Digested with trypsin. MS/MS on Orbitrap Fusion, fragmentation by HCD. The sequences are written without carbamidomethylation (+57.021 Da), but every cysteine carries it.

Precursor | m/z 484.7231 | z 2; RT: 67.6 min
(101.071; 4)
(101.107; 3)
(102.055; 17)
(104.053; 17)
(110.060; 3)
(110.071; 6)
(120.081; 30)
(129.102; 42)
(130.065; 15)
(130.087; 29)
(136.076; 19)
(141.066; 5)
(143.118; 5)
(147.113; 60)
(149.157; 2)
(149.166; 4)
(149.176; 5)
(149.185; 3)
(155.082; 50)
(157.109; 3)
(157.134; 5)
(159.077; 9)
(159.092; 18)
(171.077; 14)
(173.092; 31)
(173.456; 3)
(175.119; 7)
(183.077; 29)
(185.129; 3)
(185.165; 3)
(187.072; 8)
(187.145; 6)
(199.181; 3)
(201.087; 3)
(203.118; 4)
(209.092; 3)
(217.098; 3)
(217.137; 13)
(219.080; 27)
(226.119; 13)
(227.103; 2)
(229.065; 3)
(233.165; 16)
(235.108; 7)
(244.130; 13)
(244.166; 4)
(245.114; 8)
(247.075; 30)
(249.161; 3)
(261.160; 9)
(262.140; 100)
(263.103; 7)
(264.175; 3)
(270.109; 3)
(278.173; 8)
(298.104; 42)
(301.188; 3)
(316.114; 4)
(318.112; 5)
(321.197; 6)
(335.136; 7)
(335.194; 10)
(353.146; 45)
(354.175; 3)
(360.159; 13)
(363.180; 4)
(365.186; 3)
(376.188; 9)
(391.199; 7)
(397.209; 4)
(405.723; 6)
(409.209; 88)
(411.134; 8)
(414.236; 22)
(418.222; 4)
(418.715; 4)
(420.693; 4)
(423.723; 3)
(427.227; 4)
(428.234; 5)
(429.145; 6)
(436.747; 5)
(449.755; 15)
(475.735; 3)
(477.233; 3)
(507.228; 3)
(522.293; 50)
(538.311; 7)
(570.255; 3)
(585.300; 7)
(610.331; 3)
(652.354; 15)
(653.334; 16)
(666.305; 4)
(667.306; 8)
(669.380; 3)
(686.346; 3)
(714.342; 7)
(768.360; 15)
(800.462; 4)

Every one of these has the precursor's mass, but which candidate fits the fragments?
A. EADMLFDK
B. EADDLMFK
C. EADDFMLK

Candidate A.

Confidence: firm, 99%
Assigned peaks: 262.140: y2, 409.209: y3, 147.113: y1, 522.293: y4, 298.104: b3-H2O, 129.102: y1-H2O, 173.092: a2, 120.081: F immonium, 247.075: int. DM, 130.087: y1-NH3, 183.077: b2-H2O, 219.080: int. DM-CO, 102.055: a1, 104.053: M immonium, 233.165: int. LF-CO, 653.334: y5, 768.360: y6, 244.130: y2-H2O, 360.159: int. DML, 376.188: int. LFD, 159.077: int. AD-CO, 261.160: int. LF, 245.114: y2-NH3, 187.072: int. AD, 263.103: int. FD, 235.108: int. FD-CO, 391.199: y3-H2O, 429.145: b4-H2O, 318.112: int. ADM, 316.114: b3, 507.228: int. DMLF, 201.087: b2, 101.107: K immonium